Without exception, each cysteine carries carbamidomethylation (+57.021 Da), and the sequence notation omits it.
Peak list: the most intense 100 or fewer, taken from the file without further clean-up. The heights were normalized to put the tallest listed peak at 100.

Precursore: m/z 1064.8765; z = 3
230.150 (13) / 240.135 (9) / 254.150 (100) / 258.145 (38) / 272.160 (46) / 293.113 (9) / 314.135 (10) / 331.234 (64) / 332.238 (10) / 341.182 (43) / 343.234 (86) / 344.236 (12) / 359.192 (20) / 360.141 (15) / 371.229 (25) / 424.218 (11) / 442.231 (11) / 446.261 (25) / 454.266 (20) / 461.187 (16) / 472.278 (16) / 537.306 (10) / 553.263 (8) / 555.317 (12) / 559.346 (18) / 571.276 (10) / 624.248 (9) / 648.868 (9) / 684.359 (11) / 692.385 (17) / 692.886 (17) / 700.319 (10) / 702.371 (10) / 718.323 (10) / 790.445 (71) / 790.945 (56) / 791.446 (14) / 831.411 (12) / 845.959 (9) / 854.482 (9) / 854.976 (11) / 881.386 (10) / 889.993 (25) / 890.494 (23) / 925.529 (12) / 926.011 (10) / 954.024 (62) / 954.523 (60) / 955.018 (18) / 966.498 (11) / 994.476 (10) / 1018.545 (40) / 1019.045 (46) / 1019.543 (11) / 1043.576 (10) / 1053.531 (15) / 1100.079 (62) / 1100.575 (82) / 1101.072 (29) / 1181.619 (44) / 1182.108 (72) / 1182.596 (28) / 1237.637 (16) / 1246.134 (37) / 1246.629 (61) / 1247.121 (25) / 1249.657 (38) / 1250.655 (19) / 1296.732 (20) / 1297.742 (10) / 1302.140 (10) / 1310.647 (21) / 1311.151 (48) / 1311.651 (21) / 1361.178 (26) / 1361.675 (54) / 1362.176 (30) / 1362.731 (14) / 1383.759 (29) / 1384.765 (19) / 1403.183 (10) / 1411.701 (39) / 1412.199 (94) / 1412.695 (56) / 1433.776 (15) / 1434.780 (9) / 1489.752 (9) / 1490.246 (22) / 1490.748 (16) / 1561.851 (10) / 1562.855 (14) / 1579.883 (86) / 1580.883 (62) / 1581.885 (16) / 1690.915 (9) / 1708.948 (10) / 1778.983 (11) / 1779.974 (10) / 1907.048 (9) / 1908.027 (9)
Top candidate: ITGVTTEEYYEGAAQPVSPRPSNSVLDLAK - confident, 99%
Chemical formula: C140H222N36O49
Mass error: +2.8 ppm
Intensity explained: 83%
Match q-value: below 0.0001
Measured neutral mass: 3191.608 Da
Annotation: 240.135 internal-TGV-H2O, 254.150 b3-H2O, 258.145 internal-TGV, 272.160 b3, 293.113 internal-EY, 331.234 y3, 332.238 y3 iso1, 343.234 a4, 344.236 a4 iso1, 359.192 internal-TGVT, 360.141 internal-TEE, 371.229 b4, 446.261 y4, 454.266 b5-H2O, 461.187 internal-TTEE, 472.278 b5, 555.317 b6-H2O, 559.346 y5, 648.868 y12^2, 684.359 b7-H2O, 692.385 y13^2, 692.886 y13^2 iso1, 702.371 b7, 790.445 y15^2, 790.945 y15^2 iso1, 791.446 y15^2 iso2, 831.411 b8, 845.959 y16-NH3^2, 854.482 y16^2, 854.976 y16^2 iso1, 889.993 y17^2, 890.494 y17^2 iso1, 954.024 y19^2, 954.523 y19^2 iso1, 955.018 y19^2 iso2, 994.476 b9, 1018.545 y20^2, 1019.045 y20^2 iso1, 1019.543 y20^2 iso2, 1043.576 y10, 1100.079 y21^2, 1100.575 y21^2 iso1, 1101.072 y21^2 iso2, 1181.619 y22^2, 1246.134 y23^2, 1246.629 y23^2 iso1, 1247.121 y23^2 iso2, 1296.732 y12, 1297.742 y12 iso1, 1310.647 y24^2, 1311.151 y24^2 iso1, 1311.651 y24^2 iso2, 1361.178 y25^2, 1361.675 y25^2 iso1, 1362.176 y25^2 iso2, 1383.759 y13, 1384.765 y13 iso1, 1403.183 y26-NH3^2, 1411.701 y26^2, 1412.199 y26^2 iso1, 1412.695 y26^2 iso2, 1489.752 y28^2, 1490.246 y28^2 iso1, 1490.748 y28^2 iso2, 1562.855 y15-NH3, 1579.883 y15, 1580.883 y15 iso1, 1581.885 y15 iso2, 1690.915 y16-NH3, 1778.983 y17, 1779.974 y17 iso1, 1907.048 y19

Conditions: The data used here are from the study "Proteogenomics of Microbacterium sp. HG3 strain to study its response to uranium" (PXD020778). The sample originates from Microbacterium sp. Recorded for this sample: strain: HG3. Peptides were generated by digestion with trypsin. Data acquired on Q Exactive HF.